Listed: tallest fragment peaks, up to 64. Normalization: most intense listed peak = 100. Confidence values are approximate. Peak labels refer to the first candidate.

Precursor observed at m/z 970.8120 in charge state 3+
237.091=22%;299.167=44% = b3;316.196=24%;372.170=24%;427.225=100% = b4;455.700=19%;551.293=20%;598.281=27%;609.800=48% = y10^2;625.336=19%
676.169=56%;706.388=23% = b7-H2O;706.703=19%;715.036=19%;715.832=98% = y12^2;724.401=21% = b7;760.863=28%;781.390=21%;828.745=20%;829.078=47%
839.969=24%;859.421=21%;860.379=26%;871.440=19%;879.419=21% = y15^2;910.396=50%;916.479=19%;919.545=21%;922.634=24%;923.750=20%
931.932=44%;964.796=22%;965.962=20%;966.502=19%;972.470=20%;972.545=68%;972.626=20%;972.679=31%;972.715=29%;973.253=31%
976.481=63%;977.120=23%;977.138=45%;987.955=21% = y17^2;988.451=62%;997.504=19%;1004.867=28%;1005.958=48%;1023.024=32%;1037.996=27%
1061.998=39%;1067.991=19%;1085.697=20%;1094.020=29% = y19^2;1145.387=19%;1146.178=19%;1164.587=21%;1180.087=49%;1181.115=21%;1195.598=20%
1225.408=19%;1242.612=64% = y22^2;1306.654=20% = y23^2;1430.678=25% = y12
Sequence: VAQQPLSLVGC[+57.0215]EVVPDPSPDHLYSFR
Reliability: 90%
Formula: C130H200N34O40S
Calculated mass: 2909.4382 Da
Precursor error: -8.2 ppm
Bonds covered: 7 of 25
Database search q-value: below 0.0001
Organism: Homo sapiens
Neutral mass: 2909.414 Da

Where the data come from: The sample was prepared from Homo sapiens. Conditions of this sample: material: esophagogastric junction tissue. Digestion of the proteins employed trypsin. Mass spectrometer used: autoflex.